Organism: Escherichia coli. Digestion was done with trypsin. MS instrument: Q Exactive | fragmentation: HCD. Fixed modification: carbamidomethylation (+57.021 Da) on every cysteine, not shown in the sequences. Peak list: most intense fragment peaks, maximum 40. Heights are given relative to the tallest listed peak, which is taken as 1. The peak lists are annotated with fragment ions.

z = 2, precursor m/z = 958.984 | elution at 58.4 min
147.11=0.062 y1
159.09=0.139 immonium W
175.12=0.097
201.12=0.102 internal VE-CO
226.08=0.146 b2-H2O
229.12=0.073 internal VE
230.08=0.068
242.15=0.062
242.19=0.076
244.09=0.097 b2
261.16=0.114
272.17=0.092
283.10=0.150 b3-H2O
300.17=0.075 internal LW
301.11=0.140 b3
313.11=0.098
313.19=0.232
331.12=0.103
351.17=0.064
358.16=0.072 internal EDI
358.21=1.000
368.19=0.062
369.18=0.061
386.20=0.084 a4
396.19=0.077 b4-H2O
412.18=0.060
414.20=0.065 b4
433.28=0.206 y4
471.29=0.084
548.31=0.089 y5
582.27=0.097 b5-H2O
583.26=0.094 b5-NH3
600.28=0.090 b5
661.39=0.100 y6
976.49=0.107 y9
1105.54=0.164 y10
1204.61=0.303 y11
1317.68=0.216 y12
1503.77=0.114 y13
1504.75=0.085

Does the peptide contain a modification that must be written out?
None to report.

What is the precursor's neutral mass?
Take the m/z, subtract 1.00728, multiply what remains by 2, and you get 1915.953 Da.

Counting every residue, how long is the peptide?
It has 17 residues.

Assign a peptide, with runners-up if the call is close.
ENGLWIVEAEDIDTGKK (99%)